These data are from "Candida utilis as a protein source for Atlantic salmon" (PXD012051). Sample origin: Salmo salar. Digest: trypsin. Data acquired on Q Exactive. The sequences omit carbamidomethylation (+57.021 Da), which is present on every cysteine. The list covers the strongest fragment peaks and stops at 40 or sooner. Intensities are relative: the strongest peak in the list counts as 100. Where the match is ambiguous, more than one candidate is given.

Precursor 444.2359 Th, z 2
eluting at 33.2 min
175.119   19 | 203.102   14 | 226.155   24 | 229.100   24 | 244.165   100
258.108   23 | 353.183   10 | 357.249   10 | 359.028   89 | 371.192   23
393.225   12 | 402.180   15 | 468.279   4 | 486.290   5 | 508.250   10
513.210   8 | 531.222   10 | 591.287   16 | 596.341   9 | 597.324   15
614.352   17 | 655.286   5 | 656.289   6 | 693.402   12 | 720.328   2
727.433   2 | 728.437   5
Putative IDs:
1. CLQEIPK (confident)
Intensity explained: 52%
Backbone bonds with an ion: 5 of 6
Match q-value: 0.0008
Precursor neutral mass: 886.457 Da
Order not fixed by the main ion series: P6-K7
Annotated peaks: y2+ = 244.165, y3+ = 357.249, y4+ = 486.290, y5+ = 614.352, y6+ = 727.433, b3+ = 402.180, b4+ = 531.222, y2-H2O+ = 226.155, y4-H2O+ = 468.279, y5-H2O+ = 596.341, y5-NH3+ = 597.324, b4-H2O+ = 513.210, internal LQE-H2O = 353.183, internal LQE = 371.192